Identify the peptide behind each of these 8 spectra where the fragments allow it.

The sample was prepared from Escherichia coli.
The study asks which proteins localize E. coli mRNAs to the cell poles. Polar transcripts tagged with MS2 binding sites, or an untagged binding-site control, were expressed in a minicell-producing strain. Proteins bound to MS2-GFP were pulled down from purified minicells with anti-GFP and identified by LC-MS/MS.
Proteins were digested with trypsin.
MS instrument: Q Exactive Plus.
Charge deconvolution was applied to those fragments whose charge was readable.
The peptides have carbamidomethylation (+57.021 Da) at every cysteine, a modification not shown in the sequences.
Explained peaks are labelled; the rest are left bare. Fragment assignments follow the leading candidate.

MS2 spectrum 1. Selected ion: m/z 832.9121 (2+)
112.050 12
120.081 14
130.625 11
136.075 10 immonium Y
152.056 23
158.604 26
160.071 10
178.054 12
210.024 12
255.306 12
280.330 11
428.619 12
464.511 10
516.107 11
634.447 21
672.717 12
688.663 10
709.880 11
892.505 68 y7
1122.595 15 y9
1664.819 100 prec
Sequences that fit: {"[-17.0265]-QPNGYTEPLLHAWR": "low"}
Measured neutral mass: 1663.810 Da

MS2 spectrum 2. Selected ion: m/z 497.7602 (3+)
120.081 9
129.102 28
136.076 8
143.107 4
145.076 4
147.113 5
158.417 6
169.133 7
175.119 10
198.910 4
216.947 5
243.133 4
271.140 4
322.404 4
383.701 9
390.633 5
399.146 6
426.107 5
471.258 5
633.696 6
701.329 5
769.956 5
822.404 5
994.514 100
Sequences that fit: not identified
Measured neutral mass: 1490.259 Da

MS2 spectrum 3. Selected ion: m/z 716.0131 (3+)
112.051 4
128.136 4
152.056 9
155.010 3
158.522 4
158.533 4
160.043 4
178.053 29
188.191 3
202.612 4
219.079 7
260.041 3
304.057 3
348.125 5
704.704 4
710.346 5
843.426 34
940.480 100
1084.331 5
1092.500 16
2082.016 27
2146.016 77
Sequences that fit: unknown
Measured neutral mass: 2145.017 Da

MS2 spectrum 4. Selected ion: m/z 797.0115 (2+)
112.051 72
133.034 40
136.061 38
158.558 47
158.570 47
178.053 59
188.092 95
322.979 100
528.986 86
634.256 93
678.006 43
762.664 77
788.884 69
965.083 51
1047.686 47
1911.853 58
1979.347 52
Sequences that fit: no confident match
Measured neutral mass: 1592.008 Da

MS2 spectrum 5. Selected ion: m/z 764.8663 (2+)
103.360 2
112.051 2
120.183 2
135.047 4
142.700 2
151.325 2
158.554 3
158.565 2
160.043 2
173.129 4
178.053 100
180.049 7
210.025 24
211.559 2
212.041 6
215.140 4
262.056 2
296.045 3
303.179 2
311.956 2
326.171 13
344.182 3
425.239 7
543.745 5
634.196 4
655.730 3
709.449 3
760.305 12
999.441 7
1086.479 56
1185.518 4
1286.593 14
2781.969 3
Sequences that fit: unknown
Measured neutral mass: 1527.718 Da

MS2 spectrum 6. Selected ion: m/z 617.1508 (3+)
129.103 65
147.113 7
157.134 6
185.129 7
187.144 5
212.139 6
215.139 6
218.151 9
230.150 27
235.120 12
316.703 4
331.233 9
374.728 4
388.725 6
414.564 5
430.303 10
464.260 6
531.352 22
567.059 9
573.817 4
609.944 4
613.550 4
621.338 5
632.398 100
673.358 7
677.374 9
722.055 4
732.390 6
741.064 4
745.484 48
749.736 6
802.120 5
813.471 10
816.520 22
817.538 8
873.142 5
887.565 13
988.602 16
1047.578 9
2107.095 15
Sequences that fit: unassigned
Measured neutral mass: 1848.431 Da

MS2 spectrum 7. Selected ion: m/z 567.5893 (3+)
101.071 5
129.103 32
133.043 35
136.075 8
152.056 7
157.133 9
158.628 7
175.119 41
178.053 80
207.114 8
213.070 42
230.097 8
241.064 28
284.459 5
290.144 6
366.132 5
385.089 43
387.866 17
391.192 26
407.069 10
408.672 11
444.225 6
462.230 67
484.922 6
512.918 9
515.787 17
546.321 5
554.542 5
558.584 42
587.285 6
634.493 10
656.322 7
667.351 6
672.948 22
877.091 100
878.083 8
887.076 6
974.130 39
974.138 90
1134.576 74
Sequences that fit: none found
Measured neutral mass: 1699.746 Da

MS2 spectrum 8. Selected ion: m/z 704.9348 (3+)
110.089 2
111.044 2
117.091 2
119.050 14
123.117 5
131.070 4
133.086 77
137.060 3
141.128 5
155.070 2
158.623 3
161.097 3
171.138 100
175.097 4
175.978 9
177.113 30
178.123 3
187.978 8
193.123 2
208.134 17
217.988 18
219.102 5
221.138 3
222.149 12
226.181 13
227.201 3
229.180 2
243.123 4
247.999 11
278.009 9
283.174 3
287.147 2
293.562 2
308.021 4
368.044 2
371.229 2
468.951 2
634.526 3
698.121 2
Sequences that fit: no reliable match
Measured neutral mass: 2111.783 Da